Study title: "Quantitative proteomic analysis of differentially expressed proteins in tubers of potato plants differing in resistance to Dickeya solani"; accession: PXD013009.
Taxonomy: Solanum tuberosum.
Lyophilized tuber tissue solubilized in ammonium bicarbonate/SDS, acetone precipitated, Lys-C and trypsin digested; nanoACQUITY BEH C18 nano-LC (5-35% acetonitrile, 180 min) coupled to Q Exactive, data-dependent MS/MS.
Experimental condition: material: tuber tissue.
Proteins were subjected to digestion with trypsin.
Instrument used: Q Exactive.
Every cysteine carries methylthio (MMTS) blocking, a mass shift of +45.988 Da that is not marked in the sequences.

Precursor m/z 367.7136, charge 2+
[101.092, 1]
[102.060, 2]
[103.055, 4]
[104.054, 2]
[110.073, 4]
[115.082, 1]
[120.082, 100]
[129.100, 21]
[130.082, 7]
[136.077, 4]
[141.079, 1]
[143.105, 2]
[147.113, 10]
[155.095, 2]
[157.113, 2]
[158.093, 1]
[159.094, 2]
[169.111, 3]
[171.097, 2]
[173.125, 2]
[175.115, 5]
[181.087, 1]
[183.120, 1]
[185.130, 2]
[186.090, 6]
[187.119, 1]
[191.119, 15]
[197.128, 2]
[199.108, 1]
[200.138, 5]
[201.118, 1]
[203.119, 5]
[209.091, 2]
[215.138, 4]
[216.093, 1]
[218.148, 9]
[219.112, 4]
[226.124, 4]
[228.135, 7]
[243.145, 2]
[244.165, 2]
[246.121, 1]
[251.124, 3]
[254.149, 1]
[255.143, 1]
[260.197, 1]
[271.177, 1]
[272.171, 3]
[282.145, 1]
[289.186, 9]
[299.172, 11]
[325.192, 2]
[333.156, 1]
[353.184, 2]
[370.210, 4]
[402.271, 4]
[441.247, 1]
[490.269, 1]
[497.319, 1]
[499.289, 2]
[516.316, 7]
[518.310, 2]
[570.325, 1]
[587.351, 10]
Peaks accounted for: y(1) +K = 147.113, y(2) +A = 218.148, y(3) +A = 289.186, y(4) +L = 402.271, y(5) +N = 516.316, y(6) +A = 587.351, b(2) +FA = 219.112, b(3) +N = 333.156, y(1)-H2O = 129.100, y(2)-H2O = 200.138, y(3)-H2O = 271.177, y(5)-NH3 = 499.289, y(6)-NH3 = 570.325, a(2) = 191.119, internal LA = 185.130, internal NL = 228.135, internal ANL = 299.172, internal ANLA = 370.210, imm. F = 120.082
Candidate sequences: {"FANLAAK": "almost certain, 99%"}
Molecular formula: C34H55N9O9
Theoretical neutral mass: 733.4123 Da
Error: +0.5 ppm
Bonds covered: 6 of 6
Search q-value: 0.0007
Neutral mass: 733.413 Da
Residues the ladder does not order: none